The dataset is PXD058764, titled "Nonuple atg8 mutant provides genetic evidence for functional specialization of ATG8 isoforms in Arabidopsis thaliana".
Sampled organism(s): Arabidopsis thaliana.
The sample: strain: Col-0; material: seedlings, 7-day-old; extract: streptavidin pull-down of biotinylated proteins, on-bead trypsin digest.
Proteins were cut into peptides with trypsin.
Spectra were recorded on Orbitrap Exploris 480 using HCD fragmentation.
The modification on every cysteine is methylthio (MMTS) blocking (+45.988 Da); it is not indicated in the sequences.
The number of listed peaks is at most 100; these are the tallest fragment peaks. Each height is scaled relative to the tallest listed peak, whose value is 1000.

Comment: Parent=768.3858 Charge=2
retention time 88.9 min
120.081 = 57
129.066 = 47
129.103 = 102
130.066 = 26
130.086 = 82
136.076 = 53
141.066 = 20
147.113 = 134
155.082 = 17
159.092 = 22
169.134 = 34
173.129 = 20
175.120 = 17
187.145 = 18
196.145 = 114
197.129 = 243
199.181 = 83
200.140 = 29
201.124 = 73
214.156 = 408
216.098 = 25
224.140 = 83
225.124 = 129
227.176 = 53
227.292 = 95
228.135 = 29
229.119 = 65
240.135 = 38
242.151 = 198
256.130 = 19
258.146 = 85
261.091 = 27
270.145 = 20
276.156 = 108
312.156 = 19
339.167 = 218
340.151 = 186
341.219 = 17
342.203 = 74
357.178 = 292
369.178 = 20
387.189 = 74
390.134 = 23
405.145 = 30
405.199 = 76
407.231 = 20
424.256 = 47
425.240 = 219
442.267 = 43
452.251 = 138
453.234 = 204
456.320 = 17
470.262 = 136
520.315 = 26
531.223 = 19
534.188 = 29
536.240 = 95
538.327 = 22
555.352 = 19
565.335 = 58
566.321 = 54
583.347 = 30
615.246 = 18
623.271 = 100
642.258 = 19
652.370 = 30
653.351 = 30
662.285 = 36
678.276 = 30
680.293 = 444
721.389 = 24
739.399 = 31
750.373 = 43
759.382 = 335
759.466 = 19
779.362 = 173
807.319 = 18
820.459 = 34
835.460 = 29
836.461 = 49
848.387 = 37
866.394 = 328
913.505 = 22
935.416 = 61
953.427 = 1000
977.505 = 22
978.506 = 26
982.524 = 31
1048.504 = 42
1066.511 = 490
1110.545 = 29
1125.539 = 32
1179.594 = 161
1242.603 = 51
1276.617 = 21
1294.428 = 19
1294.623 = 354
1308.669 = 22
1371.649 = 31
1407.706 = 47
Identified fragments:
m/z 147.113: y1+ +K
m/z 276.156: y2+ +E
m/z 405.199: y3+ +E
m/z 536.240: y4+ +M
m/z 623.271: y5+ +S
m/z 680.293: y6+ +G
m/z 779.362: y7+ +V
m/z 866.394: y8+ +S
m/z 953.427: y9+ +S
m/z 1066.511: y10+ +L
m/z 1179.594: y11+ +L
m/z 1294.623: y12+ +D
m/z 1407.706: y13+ +L
m/z 242.151: b2+ +QL
m/z 357.178: b3+ +D
m/z 470.262: b4+ +L
m/z 583.347: b5+ +L
m/z 913.505: b9+
m/z 129.103: y1-H2O+
m/z 130.086: y1-NH3+
m/z 258.146: y2-H2O+
m/z 387.189: y3-H2O+
m/z 662.285: y6-H2O+
m/z 848.387: y8-H2O+
m/z 935.416: y9-H2O+
m/z 1048.504: y10-H2O+
m/z 1276.617: y12-H2O+
m/z 224.140: b2-H2O+
m/z 225.124: b2-NH3+
m/z 339.167: b3-H2O+
m/z 340.151: b3-NH3+
m/z 452.251: b4-H2O+
m/z 453.234: b4-NH3+
m/z 565.335: b5-H2O+
m/z 566.321: b5-NH3+
m/z 652.370: b6-H2O+
m/z 653.351: b6-NH3+
m/z 739.399: b7-H2O+
m/z 982.524: b10-H2O+
m/z 1242.603: b12-H2O+
m/z 1371.649: b13-H2O+
m/z 214.156: a2+
m/z 442.267: a4+
m/z 555.352: a5+
m/z 759.382: precursor-H2O++
m/z 173.129: internal LS-CO
m/z 199.181: internal LL-CO
m/z 201.124: internal LS
m/z 227.176: internal LL
m/z 229.119: internal LD
m/z 261.091: internal ME
m/z 342.203: internal LDL
m/z 390.134: internal MEE
m/z 405.145: internal GSME
Interpretation: QLDLLSSVGSMEEK, probability 99%
Chemical formula: C64H110N16O25S; Bonds covered: 13 of 13; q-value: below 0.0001; Observed mass: 1534.757 Da; Order not fixed by the main ion series: none